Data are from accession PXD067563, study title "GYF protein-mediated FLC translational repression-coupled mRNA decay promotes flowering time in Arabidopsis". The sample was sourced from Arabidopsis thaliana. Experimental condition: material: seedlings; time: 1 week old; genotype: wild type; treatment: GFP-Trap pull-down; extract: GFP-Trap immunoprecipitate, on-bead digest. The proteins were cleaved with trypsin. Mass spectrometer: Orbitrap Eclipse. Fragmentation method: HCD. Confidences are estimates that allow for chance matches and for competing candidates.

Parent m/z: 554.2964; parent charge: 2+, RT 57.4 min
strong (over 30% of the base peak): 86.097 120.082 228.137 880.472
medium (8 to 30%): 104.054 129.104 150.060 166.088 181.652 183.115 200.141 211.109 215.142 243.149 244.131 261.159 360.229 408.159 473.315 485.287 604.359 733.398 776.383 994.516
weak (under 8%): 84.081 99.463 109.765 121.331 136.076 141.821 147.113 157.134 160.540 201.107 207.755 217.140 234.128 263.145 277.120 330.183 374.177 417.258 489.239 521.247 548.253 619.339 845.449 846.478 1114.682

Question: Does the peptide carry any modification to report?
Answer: No.

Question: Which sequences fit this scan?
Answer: LNFEMLVNK
Estimated confidence: 0.99
Alternatives: none

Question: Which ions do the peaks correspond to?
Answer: 84.081 is imm(K-NH3) | 86.097 is imm(L/I) | 104.054 is imm(M) | 120.082 is imm(F) | 129.104 is y1-H2O | 147.113 is y1 | 200.141 is a2 | 211.109 is b2-NH3 | 228.137 is b2 | 243.149 is y2-H2O | 244.131 is y2-NH3 | 261.159 is y2 | 277.120 is internal FE | 360.229 is y3 | 374.177 is internal EML | 473.315 is y4 | 521.247 is internal FEML | 604.359 is y5 | 733.398 is y6 | 880.472 is y7 | 994.516 is y8

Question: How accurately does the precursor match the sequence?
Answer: The m/z calculates to 554.2970, so the error is -1.1 ppm.

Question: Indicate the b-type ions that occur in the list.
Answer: b2.

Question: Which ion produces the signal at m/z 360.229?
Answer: m/z 360.229 is due to y3, that is, the last 3 residues (VNK), charge 1+.

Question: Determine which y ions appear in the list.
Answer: y1, y2, y3, y4, y5, y6, y7 and y8.